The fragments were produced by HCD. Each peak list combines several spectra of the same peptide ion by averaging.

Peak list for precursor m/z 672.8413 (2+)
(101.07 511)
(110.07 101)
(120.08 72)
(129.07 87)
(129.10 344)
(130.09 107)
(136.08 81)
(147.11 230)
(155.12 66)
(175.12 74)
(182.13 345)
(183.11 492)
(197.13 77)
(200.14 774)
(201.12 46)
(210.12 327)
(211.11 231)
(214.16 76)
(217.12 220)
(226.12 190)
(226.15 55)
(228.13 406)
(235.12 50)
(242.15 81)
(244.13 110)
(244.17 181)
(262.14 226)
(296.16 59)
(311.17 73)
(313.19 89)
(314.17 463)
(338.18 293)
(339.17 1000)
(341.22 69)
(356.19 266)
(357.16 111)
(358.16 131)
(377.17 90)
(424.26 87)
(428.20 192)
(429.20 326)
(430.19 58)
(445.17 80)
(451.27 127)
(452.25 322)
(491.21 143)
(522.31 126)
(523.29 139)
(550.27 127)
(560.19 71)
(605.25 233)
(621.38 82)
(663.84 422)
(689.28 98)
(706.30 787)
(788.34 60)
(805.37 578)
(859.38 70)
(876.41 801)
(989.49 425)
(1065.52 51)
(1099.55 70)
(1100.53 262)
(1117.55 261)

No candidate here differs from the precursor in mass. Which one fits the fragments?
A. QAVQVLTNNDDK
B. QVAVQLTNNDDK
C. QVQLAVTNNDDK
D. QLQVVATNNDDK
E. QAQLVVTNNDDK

QVQLAVTNNDDK (C). b and y ion matches: 6 for A, 8 for B, 12 for C, 8 for D and 7 for E.

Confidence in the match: 99%
Interpreted peaks:
101.07 a1
129.10 y1-H2O
130.09 y1-NH3
147.11 y1
183.11 int VT-H2O
200.14 a2
201.12 int VT
210.12 b2-H2O
211.11 b2-NH3
214.16 int QL-CO
228.13 b2
242.15 int QL
244.13 y2-H2O
262.14 y2
313.19 int QLA
338.18 b3-H2O
339.17 b3-NH3
341.22 int VQL
356.19 b3
377.17 y3
430.19 y8-NH3 2+
445.17 int TNND
451.27 b4-H2O
452.25 b4-NH3
491.21 y4
522.31 b5-H2O
523.29 b5-NH3
550.27 y10-H2O 2+
605.25 y5
621.38 b6-H2O
663.84 p-H2O 2+
689.28 y6-NH3
706.30 y6
788.34 y7-NH3
805.37 y7
859.38 y8-NH3
876.41 y8
989.49 y9
1099.55 y10-H2O
1100.53 y10-NH3
1117.55 y10